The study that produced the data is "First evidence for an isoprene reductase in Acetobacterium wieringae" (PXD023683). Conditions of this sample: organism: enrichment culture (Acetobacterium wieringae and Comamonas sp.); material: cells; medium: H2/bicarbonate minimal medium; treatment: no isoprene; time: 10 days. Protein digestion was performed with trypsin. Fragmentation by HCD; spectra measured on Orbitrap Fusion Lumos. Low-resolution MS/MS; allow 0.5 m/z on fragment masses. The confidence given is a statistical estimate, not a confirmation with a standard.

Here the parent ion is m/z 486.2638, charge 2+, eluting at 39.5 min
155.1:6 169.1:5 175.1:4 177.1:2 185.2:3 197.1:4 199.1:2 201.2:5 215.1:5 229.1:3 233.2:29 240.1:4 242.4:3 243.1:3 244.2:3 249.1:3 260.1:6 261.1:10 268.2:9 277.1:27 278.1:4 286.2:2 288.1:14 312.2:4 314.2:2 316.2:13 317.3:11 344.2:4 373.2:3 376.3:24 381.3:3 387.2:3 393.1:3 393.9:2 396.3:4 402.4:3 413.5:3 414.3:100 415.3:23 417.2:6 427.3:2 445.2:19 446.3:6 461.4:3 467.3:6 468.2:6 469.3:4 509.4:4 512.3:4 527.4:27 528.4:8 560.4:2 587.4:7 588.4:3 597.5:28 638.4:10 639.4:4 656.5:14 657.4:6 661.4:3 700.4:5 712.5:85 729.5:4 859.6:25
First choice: [-17.0265]-QGFEIPGIK (99%)
PTMs: cyclisation to pyroglutamate on the N-terminus
Calculated mass: 970.5124 Da
Precursor error: +0.7 ppm
Matched intensity: 55%
Cleavages seen: 6 of 8
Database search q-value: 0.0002
Precursor neutral mass: 970.513 Da
Residues whose order the peaks leave open: Q1-G2, I8-K9
Fragment ions: 414.3 is y4, 712.5 is b7, 527.4 is y5, 415.3 is y4 isotope, 445.2 is b4, 656.5 is y6, 288.1 is a3, 316.2 is b3, 317.3 is y3, 638.4 is y6-18 or b6-17, 528.4 is y5 isotope, 657.4 is y6 isotope, 417.2 is a4, 446.3 is b4 isotope, 169.1 is b2, 396.3 is y4-18, 509.4 is y5-18, 427.3 is b4-18